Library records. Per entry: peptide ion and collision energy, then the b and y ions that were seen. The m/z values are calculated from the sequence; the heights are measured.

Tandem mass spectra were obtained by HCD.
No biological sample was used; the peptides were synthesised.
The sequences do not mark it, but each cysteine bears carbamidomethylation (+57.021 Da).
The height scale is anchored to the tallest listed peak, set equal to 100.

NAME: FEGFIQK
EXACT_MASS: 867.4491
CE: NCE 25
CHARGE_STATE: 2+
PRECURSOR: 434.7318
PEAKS
147.113|5 [y(1)]
275.171|9 [y(2)]
277.118|33 [b(2)]
334.140|5 [b(3)]
388.255|6 [y(3)]
481.208|2 [b(4)]
535.324|3 [y(4)]
592.345|100 [y(5)]
721.388|31 [y(6)]

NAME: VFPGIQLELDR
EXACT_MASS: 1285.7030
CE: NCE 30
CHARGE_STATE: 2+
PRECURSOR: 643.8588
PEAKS
175.119|3 [y(1)]
247.144|5 [b(2)]
403.230|2 [y(3)]
520.790|100 [y(9)^2]
532.273|5 [y(4)]
594.325|5 [y(10)^2]
645.357|7 [y(5)]
773.415|11 [y(6)]
886.499|3 [y(7)]
943.521|9 [y(8)]
1040.573|28 [y(9)]

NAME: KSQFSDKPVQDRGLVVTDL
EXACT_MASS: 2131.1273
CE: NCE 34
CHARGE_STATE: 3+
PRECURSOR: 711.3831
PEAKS
132.102|71 [y(1)]
216.134|10 [b(2)]
247.129|100 [y(2)]
344.193|13 [b(3)]
348.177|23 [y(3)]
447.245|5 [y(4)]
459.738|6 [b(8)^2]
491.261|13 [b(4)]
509.272|5 [b(9)^2]
578.293|7 [b(5)]
630.815|1 [b(11)^2]
693.320|40 [b(6)]
708.865|3 [b(12)^2]
720.414|1 [y(13)^2]
737.376|6 [b(13)^2]
793.918|53 [b(14)^2]
821.415|34 [b(7)]
843.452|100 [b(15)^2]
872.520|5 [y(8)]
892.986|38 [b(16)^2]
894.978|3 [y(16)^2]
943.510|9 [b(17)^2]
987.547|5 [y(9)]
1001.024|23 [b(18)^2]
1002.523|7 [y(18)^2]
1115.605|6 [y(10)]
1214.674|2 [y(11)]
1260.622|2 [b(11)]
1311.727|8 [y(12)]

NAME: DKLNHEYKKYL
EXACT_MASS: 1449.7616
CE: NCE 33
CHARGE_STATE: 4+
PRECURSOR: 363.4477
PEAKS
132.102|100 [y(1)]
244.129|55 [b(2)]
295.165|50 [y(2)]
304.661|26 [b(5)^2]
327.512|10 [y(7)^3]
357.213|46 [b(3)]
357.713|46 [y(5)^2]
365.526|7 [y(8)^3]
369.182|23 [b(6)^2]
386.208|8 [b(9)^3]
403.221|35 [y(9)^3]
422.234|7 [y(6)^2]
423.260|41 [y(3)]
440.563|14 [b(10)^3]
450.714|5 [b(7)^2]
471.256|20 [b(4)]
490.764|30 [y(7)^2]
547.785|58 [y(8)^2]
551.355|21 [y(4)]
578.809|6 [b(9)^2]
604.327|10 [y(9)^2]
608.315|24 [b(5)]
714.419|8 [y(5)]
737.358|7 [b(6)]
843.461|5 [y(6)]